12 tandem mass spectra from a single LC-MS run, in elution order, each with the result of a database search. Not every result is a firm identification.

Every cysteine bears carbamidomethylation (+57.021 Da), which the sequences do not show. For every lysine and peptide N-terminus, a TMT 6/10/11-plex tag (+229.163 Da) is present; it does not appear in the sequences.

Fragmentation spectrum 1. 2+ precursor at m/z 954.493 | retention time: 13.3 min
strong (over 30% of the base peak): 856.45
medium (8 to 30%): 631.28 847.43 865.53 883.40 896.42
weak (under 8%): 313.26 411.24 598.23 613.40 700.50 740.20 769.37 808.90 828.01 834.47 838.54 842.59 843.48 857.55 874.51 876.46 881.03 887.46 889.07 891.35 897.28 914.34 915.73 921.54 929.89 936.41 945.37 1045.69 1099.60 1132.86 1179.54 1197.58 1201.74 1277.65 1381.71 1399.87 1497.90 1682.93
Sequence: T[Phospho]PTSS[Phospho]GKPSAK
Certainty: weak, 45%
Lower-ranked matches: T[Phospho]PTS[Phospho]SGKPSAK [very weak, 30%]; T[Phospho]PT[Phospho]SSGKPSAK [very weak, 10%]
The fragments leave the site open.
Ion assignments, taking the likeliest candidate: 631.28 = y4, 1277.65 = b7, 1497.90 = y10, 1399.87 = y10-H3PO4, 411.24 = b1, 1179.54 = b7-H3PO4, 700.50 = y10-H3PO4++, 613.40 = y4-H2O, 1201.74 = y8-H3PO4

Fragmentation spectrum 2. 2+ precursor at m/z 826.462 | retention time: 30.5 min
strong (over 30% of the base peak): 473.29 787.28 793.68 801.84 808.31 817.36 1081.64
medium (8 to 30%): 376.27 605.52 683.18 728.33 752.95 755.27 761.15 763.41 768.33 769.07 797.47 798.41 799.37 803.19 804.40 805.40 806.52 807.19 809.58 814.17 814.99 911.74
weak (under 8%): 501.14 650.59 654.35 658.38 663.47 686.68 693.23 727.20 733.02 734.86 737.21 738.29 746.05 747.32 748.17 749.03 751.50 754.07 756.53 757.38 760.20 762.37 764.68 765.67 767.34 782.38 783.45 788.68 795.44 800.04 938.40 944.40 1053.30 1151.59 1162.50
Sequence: DRPSLTVT[Phospho]PK
Certainty: strong, 95%
Ion assignments: 1081.64 = b8-H3PO4, 473.29 = y2 or a2, 817.36 = parent-H2O++, 605.52 = y9-H3PO4++, 376.27 = y1, 654.35 = y3, 756.53 = y5-H3PO4, 501.14 = b2, 1162.50 = b8-NH3

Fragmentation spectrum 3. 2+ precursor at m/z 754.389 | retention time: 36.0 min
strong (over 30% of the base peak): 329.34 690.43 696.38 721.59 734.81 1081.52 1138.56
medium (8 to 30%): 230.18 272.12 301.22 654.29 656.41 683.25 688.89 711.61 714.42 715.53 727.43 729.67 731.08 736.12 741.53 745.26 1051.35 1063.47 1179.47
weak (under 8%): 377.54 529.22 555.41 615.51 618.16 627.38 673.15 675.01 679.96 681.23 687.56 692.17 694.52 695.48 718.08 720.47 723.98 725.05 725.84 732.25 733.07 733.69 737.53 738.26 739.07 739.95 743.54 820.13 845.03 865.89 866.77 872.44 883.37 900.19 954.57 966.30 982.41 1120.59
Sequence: VPEVVQTSS[Phospho]PR
Certainty: strong, 85%
Lower-ranked matches: VPEVVQTS[Phospho]SPR [very weak, 10%]
The fragments leave the site open.
Ion assignments, taking the likeliest candidate: 1081.52 = y10-H3PO4, 329.34 = b1, 1138.56 = b9-H3PO4, 1179.47 = y10, 745.26 = parent-H2O++, 272.12 = y2, 301.22 = a1, 654.29 = b4, 738.26 = y6-NH3, 529.22 = y5-H3PO4, 982.41 = b7, 555.41 = b3, 954.57 = a7, 627.38 = y5, 739.07 = y6-NH3 M+1

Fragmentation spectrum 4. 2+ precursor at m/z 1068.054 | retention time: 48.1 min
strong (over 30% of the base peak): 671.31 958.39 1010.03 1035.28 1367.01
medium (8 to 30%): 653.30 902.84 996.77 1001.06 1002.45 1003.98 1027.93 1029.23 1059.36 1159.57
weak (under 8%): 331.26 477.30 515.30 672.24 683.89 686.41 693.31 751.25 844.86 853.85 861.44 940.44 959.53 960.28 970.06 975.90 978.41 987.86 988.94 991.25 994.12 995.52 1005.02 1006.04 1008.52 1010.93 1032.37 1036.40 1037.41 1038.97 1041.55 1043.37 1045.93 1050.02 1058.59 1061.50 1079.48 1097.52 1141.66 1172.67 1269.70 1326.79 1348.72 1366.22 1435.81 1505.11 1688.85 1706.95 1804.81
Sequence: TPSSS[Phospho]PPITPPASETK
Certainty: strong, 85%
Lower-ranked matches: TPSS[Phospho]SPPITPPASETK [very weak, 10%]
The fragments leave the site open.
Ion assignments, taking the likeliest candidate: 1367.01 = y11, 671.31 = b5-H3PO4, 958.39 = y7, 1159.57 = b9-H2O, 902.84 = y15++, 1079.48 = b9-H3PO4, 1348.72 = y11-H2O, 331.26 = b1, 1804.81 = y15, 515.30 = b3, 672.24 = b5-H3PO4 M+1, 861.44 = y6, 1041.55 = y8-H2O, 940.44 = y7-H2O, 683.89 = y11++, 1172.67 = y9, 1269.70 = y10, 1058.59 = b8-H2O, 959.53 = y7 M+1, 477.30 = y2, 978.41 = b8-H3PO4, 1435.81 = y12-H3PO4, 693.31 = y4, 751.25 = b5-H2O, 1706.95 = y15-H3PO4

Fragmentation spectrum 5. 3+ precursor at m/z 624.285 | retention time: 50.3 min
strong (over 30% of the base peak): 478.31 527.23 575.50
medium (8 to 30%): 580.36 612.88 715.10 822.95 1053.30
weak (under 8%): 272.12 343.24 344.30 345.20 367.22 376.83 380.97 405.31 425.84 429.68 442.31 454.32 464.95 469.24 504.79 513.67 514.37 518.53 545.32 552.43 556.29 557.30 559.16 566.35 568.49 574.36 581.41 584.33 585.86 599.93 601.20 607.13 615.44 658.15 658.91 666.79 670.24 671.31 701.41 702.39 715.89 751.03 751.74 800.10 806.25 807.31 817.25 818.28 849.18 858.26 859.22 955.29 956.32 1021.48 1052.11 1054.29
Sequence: HNSS[Phospho]DGFFNNGPLR
Certainty: moderate, 65%
Lower-ranked matches: HNS[Phospho]SDGFFNNGPLR [very weak, 30%]
The fragments leave the site open.
Ion assignments, taking the likeliest candidate: 527.23 = b7++, 478.31 = b7-H3PO4++, 715.10 = b10++, 670.24 = y6, 817.25 = y7, 442.31 = y4, 552.43 = b8-H3PO4++, 601.20 = b8++, 376.83 = b5-H3PO4++, 556.29 = y5, 800.10 = b13-H3PO4++, 671.31 = y6 M+1

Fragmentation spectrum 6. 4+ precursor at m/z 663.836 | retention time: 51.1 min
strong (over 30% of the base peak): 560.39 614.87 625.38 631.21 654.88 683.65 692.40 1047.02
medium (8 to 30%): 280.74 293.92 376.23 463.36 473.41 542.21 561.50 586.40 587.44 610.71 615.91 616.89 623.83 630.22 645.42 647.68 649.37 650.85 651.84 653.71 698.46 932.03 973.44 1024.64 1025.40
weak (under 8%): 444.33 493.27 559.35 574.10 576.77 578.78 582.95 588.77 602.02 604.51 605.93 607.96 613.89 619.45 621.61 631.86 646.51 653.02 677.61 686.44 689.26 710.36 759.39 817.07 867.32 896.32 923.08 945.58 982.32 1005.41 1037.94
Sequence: MTSLETKTS[Phospho]DTETEPSK
Certainty: weak, 50%
Lower-ranked matches: MTS[Phospho]LETKTSDTETEPSK [very weak, 15%]; MTSLETKT[Phospho]SDTETEPSK [very weak, 10%]; MTSLET[Phospho]KTSDTETEPSK [very weak, 5%]
The fragments leave the site open.
Ion assignments, taking the likeliest candidate: 560.39 = y3, 625.38 = b7++, 280.74 = y3++, 651.84 = y9++, 973.44 = b13-H2O++, 463.36 = y2, 376.23 = y1, 561.50 = y3 M+1, 759.39 = b9++, 710.36 = b9-H3PO4++, 689.26 = y4, 817.07 = b10++, 444.33 = b2-H2O

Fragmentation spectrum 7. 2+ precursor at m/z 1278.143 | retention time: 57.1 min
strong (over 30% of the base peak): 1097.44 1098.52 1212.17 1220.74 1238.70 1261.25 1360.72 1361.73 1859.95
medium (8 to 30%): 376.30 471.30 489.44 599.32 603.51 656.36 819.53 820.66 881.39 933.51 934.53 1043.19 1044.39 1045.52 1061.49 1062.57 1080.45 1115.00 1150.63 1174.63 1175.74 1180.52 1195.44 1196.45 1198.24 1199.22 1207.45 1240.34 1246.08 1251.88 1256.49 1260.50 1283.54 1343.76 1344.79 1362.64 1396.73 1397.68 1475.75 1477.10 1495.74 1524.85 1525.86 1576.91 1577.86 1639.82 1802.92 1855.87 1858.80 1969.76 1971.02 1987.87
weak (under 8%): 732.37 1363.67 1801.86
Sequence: TAS[Phospho]QGPQTDSVIQNSENIK
Certainty: moderate, 70%
Lower-ranked matches: T[Phospho]ASQGPQTDSVIQNSENIK [very weak, 30%]
The fragments leave the site open.
Ion assignments, taking the likeliest candidate: 1360.72 = y10, 1097.44 = b9-H3PO4, 1061.49 = y7, 1195.44 = b9, 1174.63 = y8, 933.51 = y6, 1196.45 = b9 M+1, 1343.76 = y10-NH3, 603.51 = y3, 599.32 = b4-H3PO4, 819.53 = y5, 376.30 = y1, 1396.73 = b12-H3PO4, 656.36 = b5-H3PO4, 1858.80 = y15, 1283.54 = b11-H3PO4, 1344.79 = y10-NH3 M+1, 471.30 = y2-H2O or b3-H3PO4, 1524.85 = b13-H3PO4, 1080.45 = b8, 1525.86 = b13-H3PO4 M+1, 934.53 = y6 M+1, 881.39 = b7-H3PO4, 820.66 = y5 M+1, 489.44 = y2, 1576.91 = y12, 1475.75 = y11, 732.37 = y4, 1801.86 = y14

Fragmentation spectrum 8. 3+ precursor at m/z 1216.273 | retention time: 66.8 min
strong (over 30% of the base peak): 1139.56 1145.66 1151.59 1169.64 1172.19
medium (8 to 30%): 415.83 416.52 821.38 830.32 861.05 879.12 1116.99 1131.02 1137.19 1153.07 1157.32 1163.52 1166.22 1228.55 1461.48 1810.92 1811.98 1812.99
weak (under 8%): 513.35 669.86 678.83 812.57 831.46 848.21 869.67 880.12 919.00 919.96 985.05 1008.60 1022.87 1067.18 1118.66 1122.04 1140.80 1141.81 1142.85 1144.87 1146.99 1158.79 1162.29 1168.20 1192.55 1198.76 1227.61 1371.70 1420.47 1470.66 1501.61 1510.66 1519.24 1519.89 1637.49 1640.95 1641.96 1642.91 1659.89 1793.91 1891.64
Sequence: TLS[Phospho]PTPASATAPTSQGIPTSDEEST[Phospho]PKK
Certainty: very weak, 35%
Lower-ranked matches: TLSPT[Phospho]PASATAPTSQGIPTSDEEST[Phospho]PKK [very weak, 10%]; TLS[Phospho]PTPASATAPTSQGIPTSDEES[Phospho]TPKK [very weak, 10%]; T[Phospho]LSPTPASATAPTSQGIPTSDEEST[Phospho]PKK [very weak, 5%]
The fragments leave the site open.
Ion assignments, taking the likeliest candidate: 1145.66 = b21++, 879.12 = y11++, 415.83 = y3++, 1137.19 = b21-H2O++, 1157.32 = y18-H3PO4++, 1461.48 = y24-H2O++, 861.05 = b15++, 513.35 = b3-H3PO4, 1227.61 = y6, 1641.96 = y10-H2O, 678.83 = y7++, 1022.87 = y15-H3PO4++, 1642.91 = y10-H2O M+1, 1659.89 = y10

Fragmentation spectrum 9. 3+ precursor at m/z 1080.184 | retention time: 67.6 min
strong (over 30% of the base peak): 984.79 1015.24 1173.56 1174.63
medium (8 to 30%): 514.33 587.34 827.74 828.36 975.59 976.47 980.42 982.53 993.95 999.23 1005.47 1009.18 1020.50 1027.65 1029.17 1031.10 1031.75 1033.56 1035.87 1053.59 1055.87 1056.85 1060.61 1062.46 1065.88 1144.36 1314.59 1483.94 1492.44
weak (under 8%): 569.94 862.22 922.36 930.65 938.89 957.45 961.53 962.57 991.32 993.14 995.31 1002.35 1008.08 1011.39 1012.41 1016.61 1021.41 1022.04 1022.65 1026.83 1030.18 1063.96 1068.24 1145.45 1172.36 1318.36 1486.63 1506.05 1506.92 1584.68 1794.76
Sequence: VSMGKPDPLRDS[Phospho]GTDDQEEEPLER
Certainty: weak, 55%
Lower-ranked matches: VSMGKPDPLRDSGT[Phospho]DDQEEEPLER [very weak, 35%]
The fragments leave the site open.
Ion assignments, taking the likeliest candidate: 984.79 = y16++, 1173.56 = b7, 1174.63 = b7 M+1, 587.34 = b7++ or b4-NH3, 1033.56 = y17++, 1056.85 = b16-H3PO4++, 999.23 = b15-H3PO4++, 828.36 = b11++, 1314.59 = b20-H3PO4++, 514.33 = y4, 1483.94 = b23-H3PO4++, 1144.36 = y9, 1145.45 = y9 M+1, 1012.41 = y8-NH3, 1011.39 = y8-H2O, 1486.63 = y13-H3PO4, 961.53 = b5, 1584.68 = y13, 1318.36 = y20++

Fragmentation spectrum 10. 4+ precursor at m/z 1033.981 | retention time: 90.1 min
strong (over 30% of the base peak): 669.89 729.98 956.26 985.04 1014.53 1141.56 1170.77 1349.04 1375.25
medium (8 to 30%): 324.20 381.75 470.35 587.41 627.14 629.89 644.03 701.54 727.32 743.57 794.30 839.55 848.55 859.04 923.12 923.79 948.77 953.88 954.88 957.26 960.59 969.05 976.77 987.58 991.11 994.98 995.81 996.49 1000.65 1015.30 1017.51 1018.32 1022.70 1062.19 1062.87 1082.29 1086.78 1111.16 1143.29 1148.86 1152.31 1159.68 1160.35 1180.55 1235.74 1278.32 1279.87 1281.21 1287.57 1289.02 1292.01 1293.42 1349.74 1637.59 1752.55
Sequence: GVKPVFSIGDEEEYDTDEIDSSSMS[Phospho]DDDRK
Certainty: very weak, 35%
Lower-ranked matches: GVKPVFSIGDEEEYDTDEIDSSS[Phospho]MSDDDRK [very weak, 25%]; GVKPVFSIGDEEEYDTDEIDSS[Phospho]SMSDDDRK [very weak, 25%]; GVKPVFSIGDEEEYDTDEIDS[Phospho]SSMSDDDRK [very weak, 15%]
The fragments leave the site open.
Ion assignments, taking the likeliest candidate: 729.98 = b10++, 669.89 = y10-H3PO4++, 1349.04 = b20++, 956.26 = y15-H3PO4++, 1375.25 = y22-H3PO4++, 1170.77 = b17++, 848.55 = y13-H3PO4++, 1086.78 = b6, 1289.02 = y20-H3PO4++, 859.04 = b12++, 1062.87 = y16++ or b15++, 923.79 = b13++, 644.03 = b8++, 587.41 = b7++, 1637.59 = b26-H3PO4++, 381.75 = y4++, 1292.01 = b19++, 470.35 = b5++, 727.32 = y11-H3PO4++, 954.88 = y14++ or y23-H3PO4+++, 1752.55 = b28-H3PO4++, 743.57 = b3, 987.58 = y23+++, 324.20 = y3++

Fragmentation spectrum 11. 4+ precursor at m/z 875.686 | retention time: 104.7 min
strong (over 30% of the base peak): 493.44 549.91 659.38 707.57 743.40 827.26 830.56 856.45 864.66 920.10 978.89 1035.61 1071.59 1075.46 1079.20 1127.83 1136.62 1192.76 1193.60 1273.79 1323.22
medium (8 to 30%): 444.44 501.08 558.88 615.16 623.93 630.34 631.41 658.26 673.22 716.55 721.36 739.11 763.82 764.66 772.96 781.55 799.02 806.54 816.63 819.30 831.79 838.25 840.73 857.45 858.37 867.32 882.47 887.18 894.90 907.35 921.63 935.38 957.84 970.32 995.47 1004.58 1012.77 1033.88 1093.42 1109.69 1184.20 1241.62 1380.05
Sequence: HAVS[Phospho]DPSILDSLDLNEDEREVLINNINR
Certainty: moderate, 75%
Lower-ranked matches: HAVSDPS[Phospho]ILDSLDLNEDEREVLINNINR [very weak, 20%]
The fragments leave the site open.
Ion assignments, taking the likeliest candidate: 978.89 = y16++, 864.66 = y14++, 830.56 = b13++, 1192.76 = y20++, 920.10 = b22+++, 856.45 = y7, 743.40 = y6, 630.34 = y5, 887.18 = b14++, 623.93 = b10-H3PO4++, 894.90 = b15-H3PO4++ or y23+++, 819.30 = b5, 716.55 = b11++, 721.36 = b5-H3PO4, 558.88 = b8++, 857.45 = y7 M+1, 631.41 = y5 M+1, 781.55 = b13-H3PO4++, 772.96 = b12++

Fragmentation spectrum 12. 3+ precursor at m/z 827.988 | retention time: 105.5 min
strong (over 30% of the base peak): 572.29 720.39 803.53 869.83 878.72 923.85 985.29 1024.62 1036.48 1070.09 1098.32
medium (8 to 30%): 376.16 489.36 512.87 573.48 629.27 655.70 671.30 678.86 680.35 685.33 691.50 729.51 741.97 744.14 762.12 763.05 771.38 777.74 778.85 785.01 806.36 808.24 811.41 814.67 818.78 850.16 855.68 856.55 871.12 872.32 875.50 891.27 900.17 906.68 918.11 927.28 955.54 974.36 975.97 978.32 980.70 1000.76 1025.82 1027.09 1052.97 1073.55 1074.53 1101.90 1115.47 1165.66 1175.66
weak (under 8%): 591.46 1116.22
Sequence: YFAES[Phospho]DEEEDDVDFAMFN
Certainty: weak, 55%
Ion assignments: 1036.48 = b15++, 869.83 = b12++, 878.72 = b13-H3PO4++, 1101.90 = b16++, 1175.66 = b17++, 744.14 = y6, 1073.55 = y9, 771.38 = b11-H3PO4++, 1074.53 = y9 M+1, 1052.97 = b16-H3PO4++, 629.27 = y5

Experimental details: The sample is from Homo sapiens. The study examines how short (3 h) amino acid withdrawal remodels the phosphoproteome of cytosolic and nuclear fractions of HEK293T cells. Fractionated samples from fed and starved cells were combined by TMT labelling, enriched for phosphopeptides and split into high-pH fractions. Conditions of this sample: strain: HEK293T; material: cells; extract: phosphopeptide enrichment (Fe-NTA); fraction: 5. Proteolysis: trypsin. Acquisition: CID on Orbitrap Fusion Lumos. The fragment scans are low resolution (about ±0.5 m/z).